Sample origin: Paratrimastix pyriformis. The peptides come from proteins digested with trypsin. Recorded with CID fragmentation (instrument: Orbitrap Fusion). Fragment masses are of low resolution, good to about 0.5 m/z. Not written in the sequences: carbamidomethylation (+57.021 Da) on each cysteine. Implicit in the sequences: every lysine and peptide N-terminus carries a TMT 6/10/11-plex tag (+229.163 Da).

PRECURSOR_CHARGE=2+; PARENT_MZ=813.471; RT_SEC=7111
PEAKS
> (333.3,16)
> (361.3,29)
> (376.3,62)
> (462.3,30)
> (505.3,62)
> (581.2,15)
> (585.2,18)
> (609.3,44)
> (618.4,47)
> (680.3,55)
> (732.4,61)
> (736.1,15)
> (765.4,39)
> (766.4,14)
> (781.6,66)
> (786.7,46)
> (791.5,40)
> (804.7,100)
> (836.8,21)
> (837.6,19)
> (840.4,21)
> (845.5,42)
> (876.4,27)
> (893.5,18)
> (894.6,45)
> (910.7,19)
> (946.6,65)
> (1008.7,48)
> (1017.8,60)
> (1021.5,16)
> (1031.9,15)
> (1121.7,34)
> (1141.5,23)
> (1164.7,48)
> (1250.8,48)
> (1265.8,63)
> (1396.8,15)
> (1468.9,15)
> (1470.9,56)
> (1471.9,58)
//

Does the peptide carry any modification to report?
The answer is no.

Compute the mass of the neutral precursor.
1624.927 Da, from (m/z − 1.00728) × 2.

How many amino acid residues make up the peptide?
10 residues.

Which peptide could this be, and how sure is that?
MTFATLNIEK
Certainty: 99%
Other contenders: n/a

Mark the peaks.
333.3 (a1+); 361.3 (b1+); 376.3 (y1+); 462.3 (b2+); 505.3 (y2+); 581.2 (a3+); 609.3 (b3+); 618.4 (y3+); 680.3 (b4+); 732.4 (y4+); 781.6 (b5+); 804.7 (p-H2O++); 845.5 (y5+); 876.4 (b6-H2O+); 894.6 (b6+); 946.6 (y6+); 1008.7 (b7+); 1017.8 (y7+); 1121.7 (b8+); 1164.7 (y8+); 1250.8 (b9+); 1265.8 (y9+)